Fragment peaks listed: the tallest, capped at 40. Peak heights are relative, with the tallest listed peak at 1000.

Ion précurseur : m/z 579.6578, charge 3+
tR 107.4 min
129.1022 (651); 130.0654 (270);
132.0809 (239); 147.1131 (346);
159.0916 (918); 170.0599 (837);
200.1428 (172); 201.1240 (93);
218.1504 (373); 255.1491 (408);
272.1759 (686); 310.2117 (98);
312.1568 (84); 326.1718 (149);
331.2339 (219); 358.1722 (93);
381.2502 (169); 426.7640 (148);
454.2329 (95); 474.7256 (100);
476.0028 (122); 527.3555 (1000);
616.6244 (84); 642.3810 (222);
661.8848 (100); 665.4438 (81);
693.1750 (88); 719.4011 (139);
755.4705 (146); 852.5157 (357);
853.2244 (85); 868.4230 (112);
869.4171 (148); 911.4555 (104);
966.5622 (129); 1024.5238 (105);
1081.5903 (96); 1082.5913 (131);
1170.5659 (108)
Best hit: WLDLKDNPLDPVLAK
Match confidence: 0.99
Chemical formula: C81H129N19O23; Calculated mass: 1735.9509 Da; Intensity explained: 67%; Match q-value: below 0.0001; Species: Homo sapiens; Measured neutral mass: 1735.952 Da
Peak annotations:
129.1022	y1-18
147.1131	y1
159.0916	immonium W
201.1240	y2-17
218.1504	y2
272.1759	a2
310.2117	internal PVL
312.1568	internal DPV
326.1718	internal PLD
331.2339	y3
358.1722	internal KDN
381.2502	internal PVLA
426.7640	y8(2+)
527.3555	y5
642.3810	y6
661.8848	y12(2+)
719.4011	y13(2+)
755.4705	y7
852.5157	y8
868.4230	b7-17
966.5622	y9
1081.5903	y10

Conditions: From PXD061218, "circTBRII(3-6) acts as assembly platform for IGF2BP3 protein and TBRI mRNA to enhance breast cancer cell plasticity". The sample material stems from Homo sapiens. Sample conditions: strain: MDA-MB-231; material: cell lysate; extract: RNA pull-down with biotinylated antisense probe, on-bead tryptic digest. The protein sample was treated with trypsin for digestion. Run on Orbitrap Exploris 480, fragmented with HCD.